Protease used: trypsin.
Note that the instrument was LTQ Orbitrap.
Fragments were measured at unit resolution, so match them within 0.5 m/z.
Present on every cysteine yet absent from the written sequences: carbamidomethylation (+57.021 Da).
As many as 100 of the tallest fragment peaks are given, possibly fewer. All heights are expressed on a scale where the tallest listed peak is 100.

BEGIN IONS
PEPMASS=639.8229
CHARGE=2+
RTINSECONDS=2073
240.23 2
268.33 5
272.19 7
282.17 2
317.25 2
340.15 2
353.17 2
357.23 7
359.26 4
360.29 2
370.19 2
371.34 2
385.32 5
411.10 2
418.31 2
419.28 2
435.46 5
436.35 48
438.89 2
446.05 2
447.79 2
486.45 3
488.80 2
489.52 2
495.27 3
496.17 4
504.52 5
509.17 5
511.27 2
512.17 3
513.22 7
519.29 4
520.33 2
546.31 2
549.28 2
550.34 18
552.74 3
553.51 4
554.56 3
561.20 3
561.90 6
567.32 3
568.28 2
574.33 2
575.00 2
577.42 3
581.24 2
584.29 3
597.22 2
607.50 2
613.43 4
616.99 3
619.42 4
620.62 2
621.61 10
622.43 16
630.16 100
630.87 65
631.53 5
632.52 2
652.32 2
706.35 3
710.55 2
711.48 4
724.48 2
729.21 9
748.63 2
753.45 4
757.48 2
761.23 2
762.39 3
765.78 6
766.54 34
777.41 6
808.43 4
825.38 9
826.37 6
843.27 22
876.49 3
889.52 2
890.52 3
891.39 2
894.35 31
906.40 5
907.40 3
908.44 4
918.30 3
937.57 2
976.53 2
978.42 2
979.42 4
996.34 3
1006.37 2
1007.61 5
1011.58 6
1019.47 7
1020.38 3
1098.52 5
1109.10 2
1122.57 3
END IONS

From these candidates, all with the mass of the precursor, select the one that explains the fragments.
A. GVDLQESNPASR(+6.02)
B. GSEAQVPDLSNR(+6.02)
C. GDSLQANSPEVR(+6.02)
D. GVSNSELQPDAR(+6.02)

A, i.e. GVDLQESNPASR(+6.02). Matching the b and y ions to the spectrum gives 17 for A, 3 for B, 4 for C and 5 for D.

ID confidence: high
Explained peaks:
m/z 630.87: precursor-H2O^2
m/z 436.35: y4
m/z 766.54: y7
m/z 894.35: y8
m/z 843.27: b8
m/z 550.34: y5
m/z 825.38: b8-H2O
m/z 729.21: b7
m/z 357.23: a4
m/z 513.22: b5
m/z 272.19: b3
m/z 1011.58: b10
m/z 1098.52: b11
m/z 385.32: b4
m/z 1007.61: y9
m/z 268.33: y2
m/z 619.42: y6-H2O
m/z 1122.57: y10
m/z 876.49: y8-H2O
m/z 419.28: y4-NH3